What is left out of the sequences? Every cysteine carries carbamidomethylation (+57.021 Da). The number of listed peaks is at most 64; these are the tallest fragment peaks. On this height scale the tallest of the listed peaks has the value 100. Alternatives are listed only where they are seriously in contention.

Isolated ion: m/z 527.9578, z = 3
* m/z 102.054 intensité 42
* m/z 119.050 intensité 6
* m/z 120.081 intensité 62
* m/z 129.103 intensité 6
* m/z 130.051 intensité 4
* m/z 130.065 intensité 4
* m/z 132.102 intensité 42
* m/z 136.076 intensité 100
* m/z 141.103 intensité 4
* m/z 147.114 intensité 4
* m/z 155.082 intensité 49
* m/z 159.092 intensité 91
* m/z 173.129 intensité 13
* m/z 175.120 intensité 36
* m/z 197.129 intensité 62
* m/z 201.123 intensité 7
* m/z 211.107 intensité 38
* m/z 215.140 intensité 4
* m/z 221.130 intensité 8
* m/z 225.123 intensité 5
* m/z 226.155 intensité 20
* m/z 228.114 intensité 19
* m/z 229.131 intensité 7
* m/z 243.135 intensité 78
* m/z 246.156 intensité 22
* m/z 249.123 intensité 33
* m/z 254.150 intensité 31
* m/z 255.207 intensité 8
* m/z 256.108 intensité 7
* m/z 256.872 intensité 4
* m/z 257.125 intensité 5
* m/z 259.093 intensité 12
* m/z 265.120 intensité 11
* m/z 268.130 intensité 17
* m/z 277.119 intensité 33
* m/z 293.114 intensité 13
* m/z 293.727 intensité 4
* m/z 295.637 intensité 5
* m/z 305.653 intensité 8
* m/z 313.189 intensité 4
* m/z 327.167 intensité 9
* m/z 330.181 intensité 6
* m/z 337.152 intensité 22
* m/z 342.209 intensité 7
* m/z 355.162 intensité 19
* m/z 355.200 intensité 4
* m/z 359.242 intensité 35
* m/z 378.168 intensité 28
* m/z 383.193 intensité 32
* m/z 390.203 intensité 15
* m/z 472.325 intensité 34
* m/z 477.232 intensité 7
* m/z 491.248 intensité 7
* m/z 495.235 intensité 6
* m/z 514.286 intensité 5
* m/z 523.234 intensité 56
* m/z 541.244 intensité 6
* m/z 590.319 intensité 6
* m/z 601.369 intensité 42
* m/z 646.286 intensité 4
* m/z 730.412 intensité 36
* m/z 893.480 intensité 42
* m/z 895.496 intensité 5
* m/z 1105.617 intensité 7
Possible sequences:
  VTFELVYEELLAR	99%
Mods: none; Calculated mass: 1580.8450 Da; Share of listed intensity explained: 41%; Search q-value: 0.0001; Source protein: Inter-alpha-trypsin inhibitor heavy chain H4 (ITIH4, Q3T052); Protein positions: 141-153; Stretches of unproven order: V1-T2, F3-E4
Ions assigned: 102.05 -> imm. E | 120.08 -> imm. F | 136.08 -> imm. Y | 173.13 -> a2+ | 175.12 -> y1+ | 201.12 -> b2+ | 229.13 -> y2-NH3+ | 246.16 -> y2+ | 330.18 -> b3-H2O+ | 342.21 -> y3-NH3+ | 359.24 -> y3+ | 378.17 -> internal TFE | 390.20 -> internal FEL | 472.33 -> y4+ | 477.23 -> b4+ | 491.25 -> internal TFEL | 590.32 -> b5+ | 601.37 -> y5+ | 730.41 -> y6+ | 893.48 -> y7+ | 1105.62 -> y9+

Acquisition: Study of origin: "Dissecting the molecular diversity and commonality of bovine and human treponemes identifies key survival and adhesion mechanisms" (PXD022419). Recorded for this sample: organism: Treponema sp. T19; material: cell pellet. Digestion of the proteins employed trypsin. Measured on Q Exactive.